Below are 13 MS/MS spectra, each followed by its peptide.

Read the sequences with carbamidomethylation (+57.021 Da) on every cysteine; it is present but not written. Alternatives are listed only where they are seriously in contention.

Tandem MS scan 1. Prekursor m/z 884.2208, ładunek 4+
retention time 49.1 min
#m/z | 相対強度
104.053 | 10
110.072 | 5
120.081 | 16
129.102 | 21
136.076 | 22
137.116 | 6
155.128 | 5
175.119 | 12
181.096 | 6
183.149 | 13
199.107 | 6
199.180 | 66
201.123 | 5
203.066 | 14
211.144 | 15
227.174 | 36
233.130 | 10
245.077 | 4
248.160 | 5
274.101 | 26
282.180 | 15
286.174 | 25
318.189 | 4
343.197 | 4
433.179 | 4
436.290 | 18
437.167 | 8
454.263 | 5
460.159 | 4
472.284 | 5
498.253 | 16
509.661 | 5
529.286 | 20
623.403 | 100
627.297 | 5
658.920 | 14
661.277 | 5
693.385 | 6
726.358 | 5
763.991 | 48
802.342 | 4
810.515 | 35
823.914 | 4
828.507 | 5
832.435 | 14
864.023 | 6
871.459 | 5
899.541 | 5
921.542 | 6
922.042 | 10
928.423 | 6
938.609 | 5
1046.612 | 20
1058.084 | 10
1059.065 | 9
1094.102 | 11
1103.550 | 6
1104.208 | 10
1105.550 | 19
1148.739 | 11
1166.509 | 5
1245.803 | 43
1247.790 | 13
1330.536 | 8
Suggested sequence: ILSSMGNDDKSSIAGSEDAEPLAPPIKPIKPVTR, 0.90
Assignments: 623.40 is y11^2; 199.18 is a2; 763.99 is y14^2; 1245.80 is y11; 227.17 is b2; 810.52 is y7; 274.10 is int GSE; 436.29 is int PPIK; 211.14 is int PL; 282.18 is int PLA; 658.92 is y12^2; 183.15 is int PL-28; 175.12 is y1; 1148.74 is y10; 922.04 is y17^2 isotope; 1058.08 is y20^2; 104.05 is imm. M; 864.02 is y16^2; 921.54 is y17^2; 201.12 is int LS; 828.51 is y15^2; 938.61 is y8; 509.66 is y14^3; 472.28 is y4; 245.08 is int ED

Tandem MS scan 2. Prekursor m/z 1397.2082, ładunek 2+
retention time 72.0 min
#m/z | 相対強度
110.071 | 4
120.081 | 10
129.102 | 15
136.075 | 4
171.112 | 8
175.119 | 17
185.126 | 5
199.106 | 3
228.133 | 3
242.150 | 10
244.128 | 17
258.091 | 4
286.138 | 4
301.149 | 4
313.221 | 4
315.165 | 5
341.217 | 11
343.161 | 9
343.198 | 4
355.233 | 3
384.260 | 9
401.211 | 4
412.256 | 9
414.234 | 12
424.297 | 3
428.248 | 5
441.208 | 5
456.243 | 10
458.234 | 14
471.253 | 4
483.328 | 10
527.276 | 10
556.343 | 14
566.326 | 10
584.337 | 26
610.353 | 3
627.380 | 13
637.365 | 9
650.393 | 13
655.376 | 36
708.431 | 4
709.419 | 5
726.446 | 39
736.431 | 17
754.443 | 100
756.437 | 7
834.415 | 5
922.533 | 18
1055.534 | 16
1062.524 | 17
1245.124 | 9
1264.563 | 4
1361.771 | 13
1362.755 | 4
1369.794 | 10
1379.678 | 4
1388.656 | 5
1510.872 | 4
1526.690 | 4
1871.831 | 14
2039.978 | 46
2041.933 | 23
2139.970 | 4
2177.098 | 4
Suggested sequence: KDGLGLAVPAPTFYVSDVENYVGPER, 0.98
Assignments: 754.44 is b8; 2039.98 is y18; 726.45 is a8; 655.38 is b7; 584.34 is b6; 922.53 is b10; 175.12 is y1; 1062.52 is y9; 244.13 is b2; 736.43 is b8-18; 556.34 is a6; 458.23 is y4; 627.38 is a7; 414.23 is b4; 341.22 is int GLGL; 566.33 is b6-18; 120.08 is imm. F; 242.15 is int GLA; 637.37 is b7-18; 343.16 is int VEN; 171.11 is int GL; 185.13 is int LA; 834.42 is y7; 441.21 is y4-17; 286.14 is int DGL; 1264.56 is y11; 301.15 is b3; 136.08 is imm. Y; 1526.69 is y13; 471.25 is b5; 401.21 is y3; 228.13 is int GLG; 199.11 is int PT; 355.23 is int LGLA

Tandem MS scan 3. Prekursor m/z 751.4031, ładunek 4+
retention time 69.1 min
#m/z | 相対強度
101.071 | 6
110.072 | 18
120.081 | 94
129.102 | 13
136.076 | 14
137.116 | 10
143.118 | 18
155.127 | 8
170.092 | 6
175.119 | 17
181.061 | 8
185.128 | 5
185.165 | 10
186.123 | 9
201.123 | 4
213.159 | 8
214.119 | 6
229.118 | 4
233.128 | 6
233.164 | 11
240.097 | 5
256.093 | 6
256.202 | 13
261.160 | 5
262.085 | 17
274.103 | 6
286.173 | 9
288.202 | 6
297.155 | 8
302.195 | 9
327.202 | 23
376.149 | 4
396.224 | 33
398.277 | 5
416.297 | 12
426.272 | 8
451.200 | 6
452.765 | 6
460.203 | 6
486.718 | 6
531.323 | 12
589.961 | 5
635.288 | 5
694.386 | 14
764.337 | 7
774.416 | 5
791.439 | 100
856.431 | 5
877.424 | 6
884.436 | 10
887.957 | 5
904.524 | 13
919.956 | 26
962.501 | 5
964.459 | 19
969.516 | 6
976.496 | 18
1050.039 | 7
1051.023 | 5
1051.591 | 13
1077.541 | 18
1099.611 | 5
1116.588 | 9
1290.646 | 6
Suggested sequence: NM(+15.99)GKPAQPALSREELEALFLPYDLKR, 0.90
Assignments: 791.44 is y6; 120.08 is imm. F; 396.22 is y6^2; 919.96 is b17^2; 976.50 is b18^2; 175.12 is y1; 262.09 is b2; 694.39 is y5; 136.08 is imm. Y; 1051.59 is y8; 904.52 is y7; 416.30 is y3; 531.32 is y4; 233.16 is int LF-28; 884.44 is b16^2; 186.12 is int GK; 297.16 is int PAQ; 1050.04 is b19^2; 101.07 is imm. Q; 452.77 is y7^2; 589.96 is b16^3; 774.42 is y6-17; 261.16 is int LF; 185.13 is int AL; 376.15 is int PYD; 229.12 is int DL; 201.12 is int LS

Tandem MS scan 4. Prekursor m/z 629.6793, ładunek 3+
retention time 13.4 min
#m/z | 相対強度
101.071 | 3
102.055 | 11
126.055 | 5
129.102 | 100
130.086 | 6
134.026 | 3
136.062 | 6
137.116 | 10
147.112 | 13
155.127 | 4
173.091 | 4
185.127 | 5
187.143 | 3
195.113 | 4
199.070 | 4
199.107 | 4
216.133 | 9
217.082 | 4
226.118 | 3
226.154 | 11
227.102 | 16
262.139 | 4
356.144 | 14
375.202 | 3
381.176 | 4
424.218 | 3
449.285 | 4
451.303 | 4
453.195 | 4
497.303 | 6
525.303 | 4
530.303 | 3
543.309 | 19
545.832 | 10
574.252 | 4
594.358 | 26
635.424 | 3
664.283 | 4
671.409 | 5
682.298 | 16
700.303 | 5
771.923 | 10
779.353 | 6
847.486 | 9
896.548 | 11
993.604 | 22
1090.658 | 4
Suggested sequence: ESKPEEPPPPKKPALDK, 0.99
Assignments: 129.10 is y1-18; 594.36 is y11^2; 993.60 is y9; 543.31 is y5; 682.30 is b6-18; 227.10 is int PE; 356.14 is int PEE; 147.11 is y1; 102.06 is a1; 226.15 is int KP; 896.55 is y8; 545.83 is y10^2; 771.92 is y14^2; 216.13 is int SK; 130.09 is y1-17; 497.30 is y9^2; 779.35 is b7-18; 700.30 is b6; 185.13 is int AL; 671.41 is y6; 199.07 is b2-18; 525.30 is y5-18; 453.20 is int PEEP; 1090.66 is y10; 217.08 is b2; 195.11 is int PP; 262.14 is y2; 451.30 is int PPKK; 199.11 is int PE-28; 173.09 is b3^2; 635.42 is int PKKPAL; 424.22 is b4-18

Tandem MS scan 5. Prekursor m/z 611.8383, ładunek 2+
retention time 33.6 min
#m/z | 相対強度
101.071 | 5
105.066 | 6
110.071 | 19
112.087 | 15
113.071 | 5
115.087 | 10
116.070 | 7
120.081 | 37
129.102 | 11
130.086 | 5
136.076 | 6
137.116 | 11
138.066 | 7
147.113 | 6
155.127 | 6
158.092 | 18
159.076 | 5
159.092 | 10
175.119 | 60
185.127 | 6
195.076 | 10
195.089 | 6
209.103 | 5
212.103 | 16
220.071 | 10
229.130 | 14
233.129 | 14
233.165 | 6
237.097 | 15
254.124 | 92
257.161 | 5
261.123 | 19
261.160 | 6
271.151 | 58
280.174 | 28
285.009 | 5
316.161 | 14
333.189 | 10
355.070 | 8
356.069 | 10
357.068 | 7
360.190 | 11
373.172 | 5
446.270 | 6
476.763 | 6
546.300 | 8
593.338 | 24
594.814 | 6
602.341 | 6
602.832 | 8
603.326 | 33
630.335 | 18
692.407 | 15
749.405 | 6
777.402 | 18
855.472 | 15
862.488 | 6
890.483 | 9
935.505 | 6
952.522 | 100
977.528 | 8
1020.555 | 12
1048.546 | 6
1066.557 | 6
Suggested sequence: NRPYVFLSAR, 0.99
Assignments: 952.52 is y8; 254.12 is b2-17; 175.12 is y1; 271.15 is b2; 120.08 is imm. F; 603.33 is parent-17^2; 593.34 is y5; 261.12 is int PY; 777.40 is b6; 630.34 is b5; 158.09 is y1-17; 692.41 is y6; 112.09 is imm. R-17; 855.47 is y7; 316.16 is y3-17; 233.13 is int PY-28; 229.13 is y2-17; 1020.56 is a9; 360.19 is int PYV; 333.19 is y3; 890.48 is b7; 546.30 is y9-17^2; 602.83 is parent-18^2; 977.53 is b8; 446.27 is y4; 602.34 is a5; 1048.55 is b9; 862.49 is a7; 261.16 is int FL; 935.51 is y8-17; 136.08 is imm. Y; 233.17 is int FL-28; 749.41 is a6; 476.76 is y8^2; 159.08 is int SA

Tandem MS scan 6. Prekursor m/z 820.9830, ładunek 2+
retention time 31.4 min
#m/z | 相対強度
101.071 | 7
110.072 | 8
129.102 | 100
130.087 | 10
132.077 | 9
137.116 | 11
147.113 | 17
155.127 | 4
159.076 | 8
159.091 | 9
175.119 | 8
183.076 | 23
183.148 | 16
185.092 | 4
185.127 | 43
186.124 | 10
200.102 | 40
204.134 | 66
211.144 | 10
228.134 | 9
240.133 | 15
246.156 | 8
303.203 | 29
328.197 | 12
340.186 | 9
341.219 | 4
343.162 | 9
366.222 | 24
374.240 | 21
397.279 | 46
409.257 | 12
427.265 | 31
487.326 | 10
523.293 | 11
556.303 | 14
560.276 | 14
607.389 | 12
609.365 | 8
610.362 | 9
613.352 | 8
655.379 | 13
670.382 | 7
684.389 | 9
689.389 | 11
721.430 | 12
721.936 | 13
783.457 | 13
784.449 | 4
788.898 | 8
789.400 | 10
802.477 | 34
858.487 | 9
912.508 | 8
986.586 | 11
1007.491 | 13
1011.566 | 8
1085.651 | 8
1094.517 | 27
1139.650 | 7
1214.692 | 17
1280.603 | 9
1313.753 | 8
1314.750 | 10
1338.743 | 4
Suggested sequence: AQKVEVKEELLAVGK, 0.99
Assignments: 129.10 is y1-18; 204.13 is y2; 397.28 is int LLAV; 200.10 is b2; 427.27 is b4; 303.20 is y3; 183.08 is b2-17; 374.24 is y4; 147.11 is y1; 1214.69 is y11; 556.30 is b5; 655.38 is b6; 721.94 is y13^2 isotope; 783.46 is b7; 721.43 is y13^2; 328.20 is b3; 409.26 is b4-18; 986.59 is y9; 186.12 is y2-18; 487.33 is y5; 130.09 is y1-17; 1314.75 is y12 isotope; 228.13 is int AVG; 858.49 is y8; 1085.65 is y10; 912.51 is b8; 1313.75 is y12; 101.07 is imm. Q; 1338.74 is b12; 341.22 is int LAVG

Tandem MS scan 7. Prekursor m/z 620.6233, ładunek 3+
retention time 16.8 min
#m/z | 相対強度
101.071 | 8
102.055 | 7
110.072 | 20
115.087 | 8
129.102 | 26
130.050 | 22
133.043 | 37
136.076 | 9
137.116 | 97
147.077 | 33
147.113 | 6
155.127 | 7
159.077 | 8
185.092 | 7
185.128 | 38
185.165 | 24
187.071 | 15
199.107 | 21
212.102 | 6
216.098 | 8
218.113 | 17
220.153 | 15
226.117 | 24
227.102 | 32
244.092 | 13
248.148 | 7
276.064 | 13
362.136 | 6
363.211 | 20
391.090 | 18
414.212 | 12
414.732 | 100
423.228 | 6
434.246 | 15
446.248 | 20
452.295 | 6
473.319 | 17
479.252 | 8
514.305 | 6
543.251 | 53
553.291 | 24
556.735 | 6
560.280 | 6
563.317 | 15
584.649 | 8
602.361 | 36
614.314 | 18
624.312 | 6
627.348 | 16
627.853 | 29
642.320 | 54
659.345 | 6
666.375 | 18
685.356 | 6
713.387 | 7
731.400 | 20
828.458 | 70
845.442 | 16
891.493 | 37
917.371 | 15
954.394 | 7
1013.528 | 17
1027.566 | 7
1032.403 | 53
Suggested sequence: RQEEVCDDPEELRGK, 0.99
Assignments: 414.73 is y7^2; 828.46 is y7; 642.32 is b5; 1032.40 is b8; 543.25 is b4; 133.04 is imm. C(cam); 602.36 is y5; 129.10 is y1-18; 731.40 is y6; 391.09 is int CDD; 473.32 is y4; 917.37 is b7; 414.21 is b3; 101.07 is imm. Q; 713.39 is y6-18; 102.06 is imm. E; 624.31 is b5-18; 147.11 is y1

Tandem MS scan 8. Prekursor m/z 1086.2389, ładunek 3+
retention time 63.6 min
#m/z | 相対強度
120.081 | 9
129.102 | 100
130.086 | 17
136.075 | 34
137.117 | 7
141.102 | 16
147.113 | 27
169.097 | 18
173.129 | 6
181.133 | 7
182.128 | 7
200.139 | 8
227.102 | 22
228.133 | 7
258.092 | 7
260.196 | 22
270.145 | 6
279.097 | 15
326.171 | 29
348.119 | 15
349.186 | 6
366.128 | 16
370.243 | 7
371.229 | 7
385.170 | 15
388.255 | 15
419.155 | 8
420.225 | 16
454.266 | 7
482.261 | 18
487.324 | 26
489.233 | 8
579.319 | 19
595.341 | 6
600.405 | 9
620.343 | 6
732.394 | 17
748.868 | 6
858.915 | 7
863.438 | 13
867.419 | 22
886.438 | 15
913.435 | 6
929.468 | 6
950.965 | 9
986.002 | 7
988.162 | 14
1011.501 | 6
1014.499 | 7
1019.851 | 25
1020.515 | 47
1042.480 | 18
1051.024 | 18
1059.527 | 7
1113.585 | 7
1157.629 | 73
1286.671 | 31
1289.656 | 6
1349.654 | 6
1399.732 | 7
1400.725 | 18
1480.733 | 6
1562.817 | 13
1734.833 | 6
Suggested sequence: KAPPSSILCGTEKPEVYIEPCNSVIVQIK, 0.90
Assignments: 129.10 is y1-18; 1157.63 is y10; 136.08 is imm. Y; 1286.67 is y11; 326.17 is int PEV; 147.11 is y1; 487.32 is y4; 1019.85 is y27^3; 260.20 is y2; 579.32 is y10^2; 482.26 is int PPSSI; 130.09 is y1-17; 388.26 is y3; 1562.82 is y13; 600.41 is y5; 489.23 is int PEVY; 200.14 is b2; 182.13 is b2-18; 371.23 is y3-17; 454.27 is int KPEV; 986.00 is b18^2; 370.24 is y3-18; 929.47 is b17^2; 595.34 is int PPSSIL

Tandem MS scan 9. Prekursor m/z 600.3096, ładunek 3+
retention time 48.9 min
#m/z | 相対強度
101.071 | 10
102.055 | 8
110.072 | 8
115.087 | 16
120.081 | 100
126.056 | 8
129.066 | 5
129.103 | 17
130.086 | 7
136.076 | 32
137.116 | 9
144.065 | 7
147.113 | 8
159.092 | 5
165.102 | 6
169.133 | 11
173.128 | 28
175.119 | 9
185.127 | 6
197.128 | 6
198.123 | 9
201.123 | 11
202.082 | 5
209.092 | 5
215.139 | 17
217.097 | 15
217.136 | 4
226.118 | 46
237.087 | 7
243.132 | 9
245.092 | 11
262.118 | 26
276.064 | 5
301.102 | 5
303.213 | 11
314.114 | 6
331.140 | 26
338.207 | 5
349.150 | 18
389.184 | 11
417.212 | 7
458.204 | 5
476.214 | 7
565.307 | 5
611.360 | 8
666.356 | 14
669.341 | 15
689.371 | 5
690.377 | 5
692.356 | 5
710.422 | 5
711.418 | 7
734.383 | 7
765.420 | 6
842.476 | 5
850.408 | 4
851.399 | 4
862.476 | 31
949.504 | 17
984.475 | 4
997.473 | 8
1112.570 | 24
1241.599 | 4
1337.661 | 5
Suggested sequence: FNSLPQYSPVTFDRK, 0.99
Assignments: 120.08 is imm. F; 226.12 is int PQ; 136.08 is imm. Y; 862.48 is y7; 173.13 is int SL-28; 331.14 is b3-18; 262.12 is b2; 1112.57 is y9; 349.15 is b3; 949.50 is y8; 129.10 is y1-18; 669.34 is y11^2; 666.36 is y5; 245.09 is b2-17; 201.12 is int SL; 389.18 is int PQY; 169.13 is int PV-28; 303.21 is y2; 101.07 is imm. Q; 198.12 is int PQ-28; 147.11 is y1; 130.09 is y1-17; 476.21 is int PQYS; 197.13 is int PV; 765.42 is y6; 202.08 is int NS; 565.31 is y4; 850.41 is b7

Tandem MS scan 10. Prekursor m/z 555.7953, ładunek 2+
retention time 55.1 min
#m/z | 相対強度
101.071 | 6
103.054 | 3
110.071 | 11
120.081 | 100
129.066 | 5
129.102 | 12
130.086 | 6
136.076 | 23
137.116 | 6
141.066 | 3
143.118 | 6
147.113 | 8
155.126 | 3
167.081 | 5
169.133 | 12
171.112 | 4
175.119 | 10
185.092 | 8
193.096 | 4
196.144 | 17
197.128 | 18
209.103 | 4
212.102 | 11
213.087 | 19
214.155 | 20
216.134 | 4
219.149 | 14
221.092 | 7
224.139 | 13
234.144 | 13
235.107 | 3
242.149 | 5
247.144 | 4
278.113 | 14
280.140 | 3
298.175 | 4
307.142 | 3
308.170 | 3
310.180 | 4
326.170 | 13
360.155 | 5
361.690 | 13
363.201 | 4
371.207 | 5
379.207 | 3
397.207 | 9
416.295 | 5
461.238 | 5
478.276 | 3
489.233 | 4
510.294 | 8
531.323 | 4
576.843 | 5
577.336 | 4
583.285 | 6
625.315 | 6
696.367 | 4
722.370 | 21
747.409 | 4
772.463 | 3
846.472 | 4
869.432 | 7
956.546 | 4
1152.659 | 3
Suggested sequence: QLFPDLYSK, 0.99
Assignments: 120.08 is imm. F; 136.08 is imm. Y; 722.37 is y6; 214.16 is a2; 213.09 is int PD; 224.14 is b2-18; 361.69 is y6^2; 234.14 is y2; 326.17 is int PDL; 129.10 is y1-18; 397.21 is y3; 185.09 is int PD-28; 510.29 is y4; 147.11 is y1; 869.43 is y7; 583.29 is b5-18; 130.09 is y1-17; 625.32 is y5; 101.07 is a1; 371.21 is b3-18; 242.15 is b2; 360.16 is int FPD; 216.13 is y2-18; 696.37 is b6-18; 489.23 is int PDLY

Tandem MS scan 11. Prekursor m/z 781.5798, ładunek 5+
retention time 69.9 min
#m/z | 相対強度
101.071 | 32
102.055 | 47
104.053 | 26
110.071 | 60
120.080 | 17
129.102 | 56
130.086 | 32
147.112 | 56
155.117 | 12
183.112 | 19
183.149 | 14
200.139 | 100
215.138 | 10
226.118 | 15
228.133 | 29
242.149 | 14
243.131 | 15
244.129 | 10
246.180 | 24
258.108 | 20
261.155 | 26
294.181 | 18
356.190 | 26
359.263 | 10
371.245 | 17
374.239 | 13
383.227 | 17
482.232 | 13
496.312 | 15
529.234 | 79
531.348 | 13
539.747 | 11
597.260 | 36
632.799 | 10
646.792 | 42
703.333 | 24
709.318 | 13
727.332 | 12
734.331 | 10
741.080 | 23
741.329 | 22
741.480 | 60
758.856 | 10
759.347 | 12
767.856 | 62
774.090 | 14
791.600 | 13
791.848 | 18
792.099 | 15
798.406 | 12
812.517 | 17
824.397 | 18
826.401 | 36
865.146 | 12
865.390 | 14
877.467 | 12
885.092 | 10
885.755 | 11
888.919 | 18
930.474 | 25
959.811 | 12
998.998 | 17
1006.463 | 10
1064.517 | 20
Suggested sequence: EQRDPTVHDDVLELEMDELNRHECMAPLTALVK, 0.99
Assignments: 200.14 is int LN-28; 529.23 is b4; 767.86 is b13^2; 110.07 is imm. H; 741.48 is y7; 147.11 is y1; 129.10 is y1-18; 102.06 is a1; 646.79 is b11^2; 826.40 is b7; 597.26 is b10^2; 101.07 is imm. Q; 130.09 is y1-17; 228.13 is int LN; 104.05 is imm. M; 246.18 is y2; 703.33 is b12^2; 1064.52 is y18^2; 258.11 is b2; 888.92 is b15^2; 824.40 is b14^2; 371.25 is y7^2; 812.52 is y8; 383.23 is int APLT; 999.00 is y17^2; 496.31 is int PLTAL; 243.13 is int LE; 531.35 is y5; 482.23 is b8^2; 709.32 is b6-18; 727.33 is b6; 798.41 is a7; 759.35 is b13-17^2; 539.75 is b9^2; 359.26 is y3; 758.86 is b13-18^2; 215.14 is int LT

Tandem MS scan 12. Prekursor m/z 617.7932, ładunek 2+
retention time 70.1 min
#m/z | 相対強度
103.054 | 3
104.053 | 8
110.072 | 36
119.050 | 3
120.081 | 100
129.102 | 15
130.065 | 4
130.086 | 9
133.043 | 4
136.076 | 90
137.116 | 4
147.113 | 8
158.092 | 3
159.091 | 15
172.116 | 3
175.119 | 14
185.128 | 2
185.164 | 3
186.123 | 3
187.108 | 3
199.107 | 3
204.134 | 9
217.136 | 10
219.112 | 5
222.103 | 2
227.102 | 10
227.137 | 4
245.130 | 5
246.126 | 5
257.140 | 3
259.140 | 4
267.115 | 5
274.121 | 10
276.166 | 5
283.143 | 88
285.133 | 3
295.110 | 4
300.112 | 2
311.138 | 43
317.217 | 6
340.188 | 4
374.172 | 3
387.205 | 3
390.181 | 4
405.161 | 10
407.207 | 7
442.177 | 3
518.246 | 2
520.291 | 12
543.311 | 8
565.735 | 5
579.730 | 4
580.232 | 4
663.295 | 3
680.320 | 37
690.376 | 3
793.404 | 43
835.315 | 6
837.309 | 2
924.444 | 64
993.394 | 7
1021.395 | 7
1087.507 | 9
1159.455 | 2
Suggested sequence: FYMLCLMTR, 0.99
Assignments: 120.08 is imm. F; 136.08 is imm. Y; 283.14 is a2; 924.44 is y7; 311.14 is b2; 793.40 is y6; 680.32 is y5; 175.12 is y1; 520.29 is y4; 405.16 is int MLC; 274.12 is int LC; 217.14 is int ML-28; 1087.51 is y8; 104.05 is imm. M; 407.21 is y3; 267.12 is int YM-28; 245.13 is int ML; 276.17 is y2; 246.13 is int LC-28; 133.04 is imm. C(cam); 259.14 is y2-17; 295.11 is int YM; 390.18 is y3-17; 387.21 is int LCL; 663.30 is y5-17; 158.09 is y1-17; 442.18 is b3; 518.25 is int MLCL

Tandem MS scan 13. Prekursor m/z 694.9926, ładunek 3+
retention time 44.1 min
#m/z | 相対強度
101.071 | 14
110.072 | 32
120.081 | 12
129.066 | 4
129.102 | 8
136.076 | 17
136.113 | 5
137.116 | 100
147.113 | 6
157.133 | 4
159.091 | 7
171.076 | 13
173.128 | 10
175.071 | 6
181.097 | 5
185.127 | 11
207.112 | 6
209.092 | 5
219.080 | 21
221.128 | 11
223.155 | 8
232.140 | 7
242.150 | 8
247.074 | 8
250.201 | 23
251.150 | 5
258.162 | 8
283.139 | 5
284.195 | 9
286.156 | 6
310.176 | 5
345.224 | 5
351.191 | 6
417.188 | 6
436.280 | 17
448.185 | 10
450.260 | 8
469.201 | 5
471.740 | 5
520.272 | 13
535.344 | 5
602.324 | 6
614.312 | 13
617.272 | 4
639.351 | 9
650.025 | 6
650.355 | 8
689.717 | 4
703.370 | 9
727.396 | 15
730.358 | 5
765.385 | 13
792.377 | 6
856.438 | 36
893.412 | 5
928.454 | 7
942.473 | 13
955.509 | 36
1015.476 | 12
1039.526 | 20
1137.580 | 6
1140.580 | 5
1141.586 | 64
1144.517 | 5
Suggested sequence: ATQM(+15.99)PEGGQGAPPMYQLYK, 0.90
Assignments: 1039.53 is y8; 136.08 is imm. Y; 101.07 is imm. Q; 942.47 is y7; 448.19 is b4; 129.10 is y1-18; 147.11 is y1; 471.74 is y7^2; 283.14 is b3-18; 310.18 is y2

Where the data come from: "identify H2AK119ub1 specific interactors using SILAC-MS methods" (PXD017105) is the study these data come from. The biological source of the sample is Homo sapiens. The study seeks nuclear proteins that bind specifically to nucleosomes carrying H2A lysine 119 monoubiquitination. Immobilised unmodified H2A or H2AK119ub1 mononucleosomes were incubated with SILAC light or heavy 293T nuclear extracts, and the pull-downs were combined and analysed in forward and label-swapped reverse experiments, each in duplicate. Sample details: strain: HEK293T; material: nuclear extract pull-down; extract: mononucleosome pull-down, in-gel digest; bait: H2AK119ub1 mononucleosome and unmodified H2A mononucleosome mixed. Proteins were subjected to digestion with trypsin. Fragment spectra were generated by HCD and measured on Q Exactive.